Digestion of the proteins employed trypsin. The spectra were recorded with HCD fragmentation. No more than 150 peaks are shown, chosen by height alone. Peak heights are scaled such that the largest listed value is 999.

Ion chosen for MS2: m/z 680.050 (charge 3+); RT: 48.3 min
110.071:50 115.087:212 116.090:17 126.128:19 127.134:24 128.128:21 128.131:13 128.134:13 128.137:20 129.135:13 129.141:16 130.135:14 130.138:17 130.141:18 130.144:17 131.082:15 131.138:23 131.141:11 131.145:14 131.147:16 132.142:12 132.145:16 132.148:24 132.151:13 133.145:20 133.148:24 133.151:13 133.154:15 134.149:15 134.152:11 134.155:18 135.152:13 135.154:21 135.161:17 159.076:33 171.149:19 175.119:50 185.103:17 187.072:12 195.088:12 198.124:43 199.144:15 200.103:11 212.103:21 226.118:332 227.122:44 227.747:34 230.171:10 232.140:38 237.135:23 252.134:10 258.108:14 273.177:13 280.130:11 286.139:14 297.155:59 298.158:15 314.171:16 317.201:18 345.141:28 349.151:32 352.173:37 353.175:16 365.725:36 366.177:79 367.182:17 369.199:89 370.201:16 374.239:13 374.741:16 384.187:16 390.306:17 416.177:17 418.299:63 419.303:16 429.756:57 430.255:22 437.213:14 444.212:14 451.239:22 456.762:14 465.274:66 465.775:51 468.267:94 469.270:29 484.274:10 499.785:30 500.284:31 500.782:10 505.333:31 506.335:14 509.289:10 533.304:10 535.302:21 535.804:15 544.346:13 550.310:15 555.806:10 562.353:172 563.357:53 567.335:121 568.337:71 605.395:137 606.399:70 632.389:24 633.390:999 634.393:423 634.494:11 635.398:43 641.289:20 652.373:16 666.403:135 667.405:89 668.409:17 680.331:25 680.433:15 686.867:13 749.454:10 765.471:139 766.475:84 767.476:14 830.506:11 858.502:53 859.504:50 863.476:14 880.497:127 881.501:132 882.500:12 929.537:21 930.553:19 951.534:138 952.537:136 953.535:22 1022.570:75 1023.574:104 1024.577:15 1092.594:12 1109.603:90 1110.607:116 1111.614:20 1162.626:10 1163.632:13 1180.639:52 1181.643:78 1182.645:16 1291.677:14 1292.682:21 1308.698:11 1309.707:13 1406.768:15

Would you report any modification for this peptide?
Yes, the following: a TMTpro tag on the N-terminus.

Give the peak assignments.
ion	m/z
y1 +R	175.119
y2 +G	232.140
y3 +H	369.199
y3(2+)	185.103
y4 +V	468.267
y5 +V	567.335
y6 +V	666.403
y7 +V	765.471
y8 +D	880.497
y9 +A	951.534
y10 +A	1022.570
y11 +S	1109.603
y12 +A	1180.639
y13 +Q	1308.698
b1 +[TMTpro]-L	418.299
b2 +S	505.333
b3 +G	562.353
b4 +A	633.390
b6 +PQ	858.502
b7 +A	929.537
y3-NH3	352.173
y4-NH3	451.239
y5-NH3	550.310
y8-NH3	863.476
y12-H2O	1162.626
y13-NH3	1291.677
b3-H2O	544.346
a1	390.306
a4	605.395
a6	830.506
int(AS-CO)	131.082
int(AS)	159.076
int(VV-CO)	171.149
int(AD)	187.072
int(HG)	195.088
int(PQ-CO)	198.124
int(VV)	199.144
int(QA)	200.103
int(PQ)	226.118
int(VH)	237.135
int(AAD)	258.108
int(ADV)	286.139
int(APQ)	297.155
int(DVV)	314.171
int(SAAD)	345.141
int(PQAS)	384.187
imm(H)	110.071
tag reporter	126.128
tag reporter	127.134
tag reporter	128.128
tag reporter	128.131
tag reporter	128.134
tag reporter	128.137
tag reporter	129.135
tag reporter	129.141
tag reporter	130.135
tag reporter	130.138
tag reporter	130.141
tag reporter	130.144
tag reporter	131.138
tag reporter	131.141
tag reporter	131.145
tag reporter	131.147
tag reporter	132.142
tag reporter	132.145
tag reporter	132.148
tag reporter	132.151
tag reporter	133.145
tag reporter	133.148
tag reporter	133.151
tag reporter	133.154
tag reporter	134.149
tag reporter	134.152
tag reporter	134.155
tag reporter	135.152
tag reporter	135.154
tag reporter	135.161
int(PQ)+i	227.122
int(APQ)+i	298.158
y3-NH3+i	353.175
y3+i	370.201
b1+i	419.303
y4+i	469.270
b2+i	506.335
b3+i	563.357
y5+i	568.337
a4+i	606.399
b4+i	634.393
b4+2i	635.398
y6+i	667.405
y6+2i	668.409
y7+i	766.475
y7+2i	767.476
b6+i	859.504
y8+i	881.501
y8+2i	882.500
y9+i	952.537
y9+2i	953.535
y11+i	1110.607
y11+2i	1111.614
y12-H2O+i	1163.632
y13-NH3+i	1292.682
y13+i	1309.707

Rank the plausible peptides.
[TMTpro]-LSGAPQASAADVVVVHGR (0.99)